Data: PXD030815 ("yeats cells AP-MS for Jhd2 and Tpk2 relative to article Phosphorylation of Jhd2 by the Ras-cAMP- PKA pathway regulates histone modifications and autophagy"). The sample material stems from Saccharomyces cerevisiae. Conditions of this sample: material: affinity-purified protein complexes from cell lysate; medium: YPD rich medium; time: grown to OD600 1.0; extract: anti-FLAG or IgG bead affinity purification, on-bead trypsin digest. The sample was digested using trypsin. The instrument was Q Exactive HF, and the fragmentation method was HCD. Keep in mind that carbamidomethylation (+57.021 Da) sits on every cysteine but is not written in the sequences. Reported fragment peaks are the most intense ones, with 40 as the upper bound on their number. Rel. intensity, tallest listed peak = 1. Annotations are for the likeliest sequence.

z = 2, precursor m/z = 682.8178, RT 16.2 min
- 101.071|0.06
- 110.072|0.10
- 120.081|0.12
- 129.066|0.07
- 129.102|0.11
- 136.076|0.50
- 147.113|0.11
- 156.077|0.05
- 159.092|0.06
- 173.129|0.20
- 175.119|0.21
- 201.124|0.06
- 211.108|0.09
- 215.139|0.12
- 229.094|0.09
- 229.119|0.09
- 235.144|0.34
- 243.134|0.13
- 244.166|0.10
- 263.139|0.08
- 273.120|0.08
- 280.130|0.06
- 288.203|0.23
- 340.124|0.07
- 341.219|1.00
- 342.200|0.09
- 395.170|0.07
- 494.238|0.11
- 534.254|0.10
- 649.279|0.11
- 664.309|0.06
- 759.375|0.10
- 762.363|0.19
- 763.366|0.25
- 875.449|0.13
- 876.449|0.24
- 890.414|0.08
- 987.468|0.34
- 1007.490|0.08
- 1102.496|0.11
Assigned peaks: [(175.119, "y1 +R"), (288.203, "y2 +I"), (759.375, "y6"), (890.414, "y7 +M"), (987.468, "y8 +P"), (494.238, "y8 2+"), (1102.496, "y9 +D"), (263.139, "b2 +YV"), (235.144, "a2"), (136.076, "immonium Y")]
Candidates:
1. YVDPMNNNEIR, 0.99
Modifications: none
Elemental formula: C57H89N17O20S
Theoretical neutral mass: 1363.6190 Da
Share of listed intensity explained: 34%
Cleavages seen: 6 of 10
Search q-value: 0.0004
Protein's organism: Saccharomyces cerevisiae
Measured neutral mass: 1363.621 Da
Order not shown by the fragments: Y1-V2, N6-E9